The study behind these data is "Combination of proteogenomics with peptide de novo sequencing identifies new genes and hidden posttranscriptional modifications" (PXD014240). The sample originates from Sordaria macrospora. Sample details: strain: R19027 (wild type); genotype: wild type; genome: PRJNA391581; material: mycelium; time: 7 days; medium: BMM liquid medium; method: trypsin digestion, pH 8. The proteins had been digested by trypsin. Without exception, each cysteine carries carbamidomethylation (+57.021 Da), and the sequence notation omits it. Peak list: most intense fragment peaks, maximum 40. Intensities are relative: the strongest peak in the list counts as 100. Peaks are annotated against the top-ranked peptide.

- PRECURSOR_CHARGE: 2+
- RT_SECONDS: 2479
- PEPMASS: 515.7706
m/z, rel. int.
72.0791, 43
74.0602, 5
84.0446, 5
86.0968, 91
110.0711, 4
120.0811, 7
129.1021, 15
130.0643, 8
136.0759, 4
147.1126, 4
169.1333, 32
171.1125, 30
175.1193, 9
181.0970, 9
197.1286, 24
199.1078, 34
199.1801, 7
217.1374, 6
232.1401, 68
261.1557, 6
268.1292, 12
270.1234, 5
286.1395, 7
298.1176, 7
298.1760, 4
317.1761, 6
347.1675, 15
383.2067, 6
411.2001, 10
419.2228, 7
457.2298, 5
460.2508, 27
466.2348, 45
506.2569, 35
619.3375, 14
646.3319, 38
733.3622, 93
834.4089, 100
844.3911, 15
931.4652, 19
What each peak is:
ion	m/z
y1 +R	175.1193
y2 +G	232.1401
y3 +D	347.1675
y4 +L	460.2508
y5 +W	646.3319
y6 +S	733.3622
y7 +T	834.4089
y8 +P	931.4652
y8^2+	466.2348
b2 +VP	197.1286
b3 +T	298.1760
y8-H2O^2+	457.2298
a2	169.1333
int(PT-CO)	171.1125
int(PT-H2O)	181.0970
int(PT)	199.1078
int(PTS-H2O)	268.1292
int(PTS)	286.1395
immonium V	72.0791
immonium T	74.0602
immonium L/I	86.0968
Matches:
1. VPTSWLDGR [99%]
Mods: none | Molecular formula: C46H71N13O14 | Share of listed intensity explained: 80% | From protein: Peptidyl-prolyl cis-trans isomerase (SMACR_01404, A0A8S8ZUD7) | Protein positions: 172-180 | Protein's organism: Sordaria macrospora | Termini: one end was not made by the enzyme | Order taken from the database: none